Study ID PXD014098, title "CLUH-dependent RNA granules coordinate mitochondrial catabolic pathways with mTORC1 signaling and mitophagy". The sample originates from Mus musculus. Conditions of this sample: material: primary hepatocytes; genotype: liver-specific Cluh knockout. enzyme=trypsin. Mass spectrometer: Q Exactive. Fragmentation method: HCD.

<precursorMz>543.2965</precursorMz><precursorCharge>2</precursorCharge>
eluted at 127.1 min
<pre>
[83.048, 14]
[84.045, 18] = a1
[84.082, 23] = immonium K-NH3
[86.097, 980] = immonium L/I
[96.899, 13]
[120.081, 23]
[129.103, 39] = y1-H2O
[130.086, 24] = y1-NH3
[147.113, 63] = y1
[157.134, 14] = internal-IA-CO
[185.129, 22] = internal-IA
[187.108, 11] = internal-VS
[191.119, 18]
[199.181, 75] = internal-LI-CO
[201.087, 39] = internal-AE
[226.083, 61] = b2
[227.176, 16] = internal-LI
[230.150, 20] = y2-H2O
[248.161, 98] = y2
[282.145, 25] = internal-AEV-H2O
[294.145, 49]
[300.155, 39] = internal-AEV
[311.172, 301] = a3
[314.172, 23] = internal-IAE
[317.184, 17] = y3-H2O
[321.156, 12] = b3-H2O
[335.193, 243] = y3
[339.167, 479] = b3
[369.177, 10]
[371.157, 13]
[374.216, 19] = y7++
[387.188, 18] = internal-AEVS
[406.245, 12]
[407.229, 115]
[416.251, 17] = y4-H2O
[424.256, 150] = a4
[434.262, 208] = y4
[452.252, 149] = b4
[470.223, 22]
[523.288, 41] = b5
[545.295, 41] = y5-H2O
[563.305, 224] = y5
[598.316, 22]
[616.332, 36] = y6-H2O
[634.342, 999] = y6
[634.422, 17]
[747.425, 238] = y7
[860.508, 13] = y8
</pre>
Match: (pyro)-QNLIAEVSTK (99%)
Modifications: cyclisation to pyroglutamate on the N-terminus
Precursor mass error: +1.8 ppm
Intensity explained: 94%
Backbone bonds with an ion: 8 of 9
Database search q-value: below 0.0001
Neutral mass: 1084.578 Da
Order not fixed by the main ion series: Q1-N2